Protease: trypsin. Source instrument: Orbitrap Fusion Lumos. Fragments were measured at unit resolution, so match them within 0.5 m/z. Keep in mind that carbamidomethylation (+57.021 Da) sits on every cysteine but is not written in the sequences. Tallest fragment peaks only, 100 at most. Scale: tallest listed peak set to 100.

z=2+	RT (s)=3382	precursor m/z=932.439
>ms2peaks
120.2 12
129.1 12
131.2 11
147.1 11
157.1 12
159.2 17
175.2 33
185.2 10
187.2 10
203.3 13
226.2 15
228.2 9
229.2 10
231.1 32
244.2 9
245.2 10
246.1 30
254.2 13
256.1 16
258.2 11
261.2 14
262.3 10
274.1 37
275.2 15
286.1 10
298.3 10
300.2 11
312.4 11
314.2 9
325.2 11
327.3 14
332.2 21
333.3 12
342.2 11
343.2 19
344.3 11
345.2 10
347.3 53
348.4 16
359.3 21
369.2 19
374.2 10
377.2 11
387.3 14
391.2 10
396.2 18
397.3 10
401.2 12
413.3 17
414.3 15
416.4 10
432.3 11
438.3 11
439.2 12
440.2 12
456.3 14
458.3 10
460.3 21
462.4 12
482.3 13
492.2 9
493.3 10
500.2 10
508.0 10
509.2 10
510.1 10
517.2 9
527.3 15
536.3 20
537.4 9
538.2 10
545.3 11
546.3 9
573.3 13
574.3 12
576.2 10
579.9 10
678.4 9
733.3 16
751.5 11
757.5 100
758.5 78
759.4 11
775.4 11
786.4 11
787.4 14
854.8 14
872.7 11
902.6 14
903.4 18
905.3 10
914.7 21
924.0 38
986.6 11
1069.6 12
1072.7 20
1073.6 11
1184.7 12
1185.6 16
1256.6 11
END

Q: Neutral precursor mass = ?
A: Result 1862.863 Da; calc: (m/z − 1.00728) × 2.

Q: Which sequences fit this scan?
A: SADASLADM(ox)NDPSLITAR (prob. 99%)

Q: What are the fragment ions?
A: 757.5 (y7+); 347.3 (y3+); 274.1 (b3+); 175.2 (y1+); 246.1 (y2+ or a3+); 460.3 (y4+); 159.2 (b2+); 256.1 (b3-H2O+); 527.3 (b6-H2O+); 327.3 (b4-H2O+); 573.3 (y5+); 157.1 (y1-H2O+); 131.2 (a2+); 545.3 (b6+); 872.7 (y8+); 432.3 (b5+); 986.6 (y9+); 228.2 (y2-H2O+); 517.2 (a6+)

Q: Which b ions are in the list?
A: b2, b3, b5 and b6.